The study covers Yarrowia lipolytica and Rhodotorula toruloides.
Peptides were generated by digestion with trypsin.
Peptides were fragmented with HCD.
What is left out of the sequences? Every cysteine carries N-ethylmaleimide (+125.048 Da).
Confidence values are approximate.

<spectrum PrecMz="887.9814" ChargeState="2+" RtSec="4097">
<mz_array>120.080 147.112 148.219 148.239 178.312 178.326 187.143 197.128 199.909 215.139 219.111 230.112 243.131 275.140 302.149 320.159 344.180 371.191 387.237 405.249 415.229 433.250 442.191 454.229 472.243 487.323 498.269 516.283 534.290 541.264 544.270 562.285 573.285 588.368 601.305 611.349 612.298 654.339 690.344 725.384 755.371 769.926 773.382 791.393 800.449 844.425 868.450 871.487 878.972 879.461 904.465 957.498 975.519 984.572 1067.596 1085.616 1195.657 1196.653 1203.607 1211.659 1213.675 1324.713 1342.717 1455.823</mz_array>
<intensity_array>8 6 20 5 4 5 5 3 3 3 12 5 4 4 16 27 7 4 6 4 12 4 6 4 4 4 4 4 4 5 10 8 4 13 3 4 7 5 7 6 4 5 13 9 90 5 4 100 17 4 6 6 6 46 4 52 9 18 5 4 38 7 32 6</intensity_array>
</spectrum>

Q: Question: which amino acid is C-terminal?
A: Lysine, K.

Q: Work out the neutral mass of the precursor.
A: First m/z − 1.00728, then × 2: 1773.948 Da.

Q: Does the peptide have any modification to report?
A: No modifications to list.

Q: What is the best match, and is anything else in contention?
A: FATLEQTIAPDTQVIK
How sure: secure, 99%

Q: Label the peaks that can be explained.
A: [(147.112, "y1"), (487.323, "y4"), (588.368, "y5"), (800.449, "y7"), (871.487, "y8"), (984.572, "y9"), (1085.616, "y10"), (1213.675, "y11"), (1342.717, "y12"), (219.111, "b2"), (320.159, "b3"), (562.285, "b5"), (690.344, "b6"), (791.393, "b7"), (904.465, "b8"), (975.519, "b9"), (1067.596, "y10-H2O"), (1195.657, "y11-H2O"), (1196.653, "y11-NH3"), (1324.713, "y12-H2O"), (769.926, "y14-H2O++"), (302.149, "b3-H2O"), (415.229, "b4-H2O"), (544.270, "b5-H2O"), (773.382, "b7-H2O"), (957.498, "b9-H2O"), (534.290, "a5"), (878.972, "parent-H2O++"), (879.461, "parent-NH3++"), (187.143, "internal TL-CO"), (197.128, "internal TL-H2O"), (215.139, "internal TL"), (230.112, "internal QT"), (243.131, "internal LE"), (344.180, "internal TLE"), (371.191, "internal LEQ"), (442.191, "internal PDTQ"), (541.264, "internal PDTQV"), (120.080, "F immonium")]

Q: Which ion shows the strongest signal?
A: The peak at m/z 871.487 is assigned to y8, which represents the last 8 residues (APDTQVIK), charge 1+.

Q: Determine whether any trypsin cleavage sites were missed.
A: No, none.

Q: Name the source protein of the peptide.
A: RHTO0S04e09758g1_1 (RHTO0S_04e09758g, A0A061AQ89, Rhodotorula toruloides), residues 11 to 26; the same sequence is also encoded elsewhere (other genes: 3).

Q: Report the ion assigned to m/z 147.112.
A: m/z 147.112 corresponds to y1, i.e. the last residue (K), charge 1+.